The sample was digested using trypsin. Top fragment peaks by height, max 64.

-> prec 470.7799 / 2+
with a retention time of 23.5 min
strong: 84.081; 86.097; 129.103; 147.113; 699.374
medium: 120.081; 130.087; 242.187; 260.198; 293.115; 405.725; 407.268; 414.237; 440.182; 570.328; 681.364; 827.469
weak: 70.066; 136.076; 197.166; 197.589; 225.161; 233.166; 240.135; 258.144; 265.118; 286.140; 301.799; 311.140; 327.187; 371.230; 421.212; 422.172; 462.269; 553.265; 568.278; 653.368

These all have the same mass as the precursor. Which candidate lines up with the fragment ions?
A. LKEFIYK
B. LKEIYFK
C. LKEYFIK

Selected: C, LKEYFIK. Tally of matched b and y ions: 7 for A, 7 for B and 10 for C.

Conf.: secure
Marked peaks:
y(1): 147.11
y(2): 260.20
y(3): 407.27
y(4): 570.33
y(5): 699.37
y(6): 827.47
y(6)++: 414.24
b(2): 242.19
b(3): 371.23
b(5): 681.36
y(1)-H2O: 129.10
y(1)-NH3: 130.09
y(6)-NH3++: 405.73
b(2)-NH3: 225.16
a(5): 653.37
precursor-NH3++: 462.27
int KE-H2O: 240.14
int KE: 258.14
int EY-CO: 265.12
int EY: 293.12
int YF: 311.14
int KEY: 421.21
int EYF-H2O: 422.17
int EYF: 440.18
int EYFI: 553.27
int KEYF: 568.28
immonium K-NH3: 84.08
immonium L/I: 86.10
immonium F: 120.08
immonium Y: 136.08